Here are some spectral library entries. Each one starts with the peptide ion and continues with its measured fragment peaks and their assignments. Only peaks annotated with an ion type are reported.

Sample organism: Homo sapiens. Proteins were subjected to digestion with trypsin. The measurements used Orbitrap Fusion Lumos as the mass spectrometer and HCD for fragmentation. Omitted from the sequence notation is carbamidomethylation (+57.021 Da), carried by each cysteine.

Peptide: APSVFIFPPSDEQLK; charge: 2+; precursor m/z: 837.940
141.102 45 a2
147.113 24 y1
169.097 49 b2
185.092 45 int PS
233.165 29 int FI-CO
238.119 83 b3-H2O
256.129 94 b3
261.159 34 int FI
266.150 88 int PSV-H2O
282.145 26 int PPS
284.161 81 int PSV
327.203 79 a4
337.187 72 b4-H2O
355.198 69 b4
397.172 40 int PPSD
431.230 77 int PSVF
474.272 81 a5
484.256 57 b5-H2O
502.267 100 b5
517.298 49 y4
526.215 30 int PPSDE
544.313 43 int PSVFI
587.356 67 a6
597.340 43 b6-H2O
615.351 68 b6
654.275 45 int PPSDEQ
734.421 25 a7
762.418 35 b7
816.410 133 y7
895.452 64 y8-H2O
896.443 38 y8-NH3
913.463 999 y8
1042.520 30 y9-H2O
1060.531 435 y9
1173.615 137 y10
1320.683 178 y11
1419.749 24 y12
1506.782 32 y13
Certainty: 0.99

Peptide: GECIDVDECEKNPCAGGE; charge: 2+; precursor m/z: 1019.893
187.071 113 b2
258.091 142 int PC
272.069 83 int EC-H2O
290.081 93 int EC
319.107 80 a3
333.140 89 y4
347.102 907 b3
389.149 305 int CID
493.172 87 y5
557.203 141 b5-H2O
575.215 97 b5
590.224 999 y6
674.281 198 b6
704.266 196 y7
832.358 270 y8
926.856 82 y16++
961.401 183 y9
1121.433 246 y10
1232.461 101 y11-H2O
1250.475 245 y11
1365.502 795 y12
1431.549 200 b12-H2O
1432.545 201 b12-NH3
1449.560 446 b12
1464.570 180 y13
1579.599 500 y14
1692.678 88 y15
1706.637 100 b14
Certainty: 0.99

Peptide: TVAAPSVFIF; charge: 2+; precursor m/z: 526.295
120.081 999 immonium F
166.086 641 y1
173.128 566 a2
201.124 275 b2
261.160 89 y2-H2O
266.150 132 int PSV-H2O
272.161 150 b3
279.171 308 y2
284.161 116 int PSV
325.188 47 b4-H2O
343.198 143 b4
408.225 98 y3-H2O
426.238 59 y3
431.230 251 int PSVF
509.273 65 b6-H2O
544.315 100 int PSVFI
608.342 390 b7-H2O
626.353 334 b7
709.392 49 y6
745.425 45 a8
755.411 420 b8-H2O
773.422 283 b8
868.494 40 b9-H2O
Certainty: 0.99

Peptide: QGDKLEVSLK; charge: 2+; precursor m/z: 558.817
129.102 177 y1-H2O
130.086 93 y1-NH3
147.113 223 y1
260.197 102 y2
283.104 26 b3-H2O
347.229 89 y3
408.763 34 y7++
412.184 28 b4-NH3
446.297 72 y4
494.787 34 y9++
525.266 38 b5-NH3
549.812 628 precursor-H2O++
550.307 999 precursor-NH3++
575.340 83 y5
654.312 41 b6-NH3
688.424 102 y6
752.394 31 b7-H2O
753.381 42 b7-NH3
816.518 35 y7
839.425 36 b8-H2O
840.415 40 b8-NH3
952.510 37 b9-H2O
988.565 32 y9
Certainty: 0.99

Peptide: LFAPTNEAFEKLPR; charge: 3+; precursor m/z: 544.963
171.113 45 int PT-CO
175.119 62 y1
199.108 34 int PT
233.165 565 a2
244.093 107 int NE
261.160 406 b2
272.172 122 y2
332.196 100 b3
385.255 60 y3
434.566 210 y11+++
458.246 57 y12+++
513.231 49 int PTNEA
513.351 53 y4
552.296 71 y9++
602.819 133 y10++
642.338 45 y11-H2O++
642.393 71 y5
642.836 76 y11-NH3++
651.345 999 y11++
677.858 93 y12-H2O++
686.864 807 y12++
760.399 117 y13++
789.460 140 y6
860.497 136 y7
989.535 50 y8
1103.581 116 y9
1204.628 72 y10
Certainty: 0.99